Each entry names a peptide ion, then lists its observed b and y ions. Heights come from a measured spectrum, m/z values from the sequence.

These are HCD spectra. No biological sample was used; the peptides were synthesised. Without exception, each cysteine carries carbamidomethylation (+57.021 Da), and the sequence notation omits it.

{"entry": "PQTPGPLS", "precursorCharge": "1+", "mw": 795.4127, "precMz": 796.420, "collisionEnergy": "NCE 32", "data": [[226.119, 19, "b2"], [316.187, 25, "y3"], [327.166, 17, "b3"], [373.208, 12, "y4"], [470.261, 100, "y5"], [481.241, 2, "b5"], [571.309, 24, "y6"], [691.377, 3, "b7"]]}

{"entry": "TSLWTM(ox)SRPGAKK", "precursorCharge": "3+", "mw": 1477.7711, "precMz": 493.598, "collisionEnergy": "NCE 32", "data": [[147.113, 34, "y1"], [189.087, 35, "b2"], [275.208, 7, "y2"], [302.171, 3, "b3"], [372.230, 3, "y7^2"], [445.747, 8, "y8^2"], [488.250, 6, "b4"], [496.271, 73, "y9^2"], [500.319, 14, "y5"], [589.311, 100, "y10^2"], [645.853, 40, "y11^2"], [656.420, 3, "y6"], [689.369, 25, "y12^2"], [743.452, 9, "y7"], [890.488, 12, "y8"], [991.535, 20, "y9"]]}

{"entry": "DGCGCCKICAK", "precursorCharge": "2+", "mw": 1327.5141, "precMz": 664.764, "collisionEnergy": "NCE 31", "data": [[147.113, 31, "y1"], [173.056, 5, "b2"], [218.150, 27, "y2"], [333.086, 19, "b3"], [378.181, 53, "y3"], [390.108, 3, "b4"], [470.214, 7, "y7^2"], [491.265, 24, "y4"], [498.725, 22, "y8^2"], [550.138, 5, "b5"], [578.740, 46, "y9^2"], [607.251, 100, "y10^2"], [619.360, 8, "y5"], [710.169, 5, "b6"], [779.390, 20, "y6"], [838.264, 7, "b7"], [939.421, 15, "y7"], [951.348, 27, "b8"], [996.442, 47, "y8"], [1111.379, 14, "b9"], [1182.416, 10, "b10"]]}

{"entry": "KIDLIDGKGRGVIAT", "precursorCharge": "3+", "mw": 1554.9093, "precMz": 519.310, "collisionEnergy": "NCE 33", "data": [[120.066, 100, "y1"], [191.103, 33, "y2"], [242.186, 8, "b2"], [304.187, 1, "y3"], [357.213, 12, "b3"], [401.251, 2, "y8^2"], [429.761, 19, "y9^2"], [470.297, 24, "b4"], [487.275, 16, "y10^2"], [543.817, 7, "y11^2"], [548.827, 8, "b10^2"], [577.338, 1, "b11^2"], [583.381, 9, "b5"], [600.359, 5, "y12^2"], [626.872, 27, "b12^2"], [657.872, 19, "y13^2"], [673.399, 8, "y7"], [683.414, 22, "b13^2"], [698.408, 10, "b6"], [714.414, 12, "y14^2"], [718.933, 16, "b14^2"], [858.516, 5, "y9"], [973.543, 14, "y10"], [1086.627, 2, "y11"]]}

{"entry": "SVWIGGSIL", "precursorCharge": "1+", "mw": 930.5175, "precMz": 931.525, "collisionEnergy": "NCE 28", "data": [[187.108, 7, "b2"], [245.186, 3, "y2"], [373.187, 100, "b3"], [446.261, 6, "y5"], [486.271, 26, "b4"], [543.293, 12, "b5"], [559.345, 18, "y6"], [600.314, 9, "b6"], [687.346, 16, "b7"], [745.424, 14, "y7"], [800.430, 5, "b8"]]}

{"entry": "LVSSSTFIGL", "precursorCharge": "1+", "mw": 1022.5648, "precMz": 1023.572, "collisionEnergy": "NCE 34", "data": [[132.102, 3, "y1"], [189.123, 12, "y2"], [213.160, 100, "b2"], [300.192, 56, "b3"], [302.207, 31, "y3"], [387.224, 42, "b4"], [575.304, 35, "b6"], [722.372, 33, "b7"], [835.456, 5, "b8"], [892.477, 5, "b9"]]}

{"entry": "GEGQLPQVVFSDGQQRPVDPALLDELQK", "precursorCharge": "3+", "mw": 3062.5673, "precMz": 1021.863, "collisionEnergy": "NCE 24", "data": [[187.071, 15, "b2"], [244.093, 15, "b3"], [372.151, 30, "b4"], [388.255, 3, "y3"], [485.235, 82, "b5"], [517.298, 9, "y4"], [710.347, 3, "b7"], [809.415, 15, "b8"], [903.989, 12, "y16^2"], [908.484, 12, "b9"], [961.503, 3, "y17^2"], [961.990, 6, "b18^2"], [1005.019, 12, "y18^2"], [1026.583, 36, "y9"], [1055.552, 3, "b10"], [1078.553, 27, "y19^2"], [1128.087, 24, "y20^2"], [1177.621, 9, "y21^2"], [1241.651, 3, "y22^2"], [1290.177, 100, "y23^2"], [1346.719, 6, "y24^2"]]}